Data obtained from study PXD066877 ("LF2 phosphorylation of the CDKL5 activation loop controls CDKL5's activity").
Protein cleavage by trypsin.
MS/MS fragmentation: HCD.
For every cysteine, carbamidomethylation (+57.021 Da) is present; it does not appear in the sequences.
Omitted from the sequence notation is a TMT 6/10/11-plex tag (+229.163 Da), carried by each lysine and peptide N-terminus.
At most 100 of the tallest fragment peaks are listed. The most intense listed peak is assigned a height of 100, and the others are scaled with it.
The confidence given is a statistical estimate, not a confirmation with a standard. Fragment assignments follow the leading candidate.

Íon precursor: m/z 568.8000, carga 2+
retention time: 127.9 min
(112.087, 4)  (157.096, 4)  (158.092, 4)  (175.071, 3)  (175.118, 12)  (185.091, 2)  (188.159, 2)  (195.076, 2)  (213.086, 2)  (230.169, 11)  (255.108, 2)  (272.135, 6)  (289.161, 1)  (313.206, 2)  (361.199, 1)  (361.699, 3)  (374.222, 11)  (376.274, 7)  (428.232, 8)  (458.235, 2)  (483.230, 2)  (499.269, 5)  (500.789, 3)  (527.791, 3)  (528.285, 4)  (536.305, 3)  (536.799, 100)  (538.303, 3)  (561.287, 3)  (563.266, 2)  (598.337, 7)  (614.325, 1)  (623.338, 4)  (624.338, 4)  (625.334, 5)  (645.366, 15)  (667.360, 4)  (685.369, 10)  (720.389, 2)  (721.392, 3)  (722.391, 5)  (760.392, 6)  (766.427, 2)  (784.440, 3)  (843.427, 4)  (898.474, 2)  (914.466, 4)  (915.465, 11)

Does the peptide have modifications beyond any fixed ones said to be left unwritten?
Yes. What should be reported: oxidation on M1.

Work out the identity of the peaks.
y(1): 175.118
y(2): 289.161
y(6): 645.366
y(7): 760.392
b(3): 563.266
y(1)-NH3: 158.092
y(2)-NH3: 272.135
y(4)-NH3: 458.235
b(2)-CH4SO: 428.232
b(3)-CH4SO: 499.269
b(4)-CH4SO: 598.337
b(5)-CH4SO: 685.369
b(6)-CH4SO: 784.440
b(7)-CH4SO: 898.474
precursor-CH4SO^2: 536.799
imm. R-NH3: 112.087
tag ion: 230.169

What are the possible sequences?
M[Oxidation]DAVSVNR
How sure: 99%
Other contenders: none close

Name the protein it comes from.
Flagellar associated protein (fap144, A8JG37), residues 8 to 15.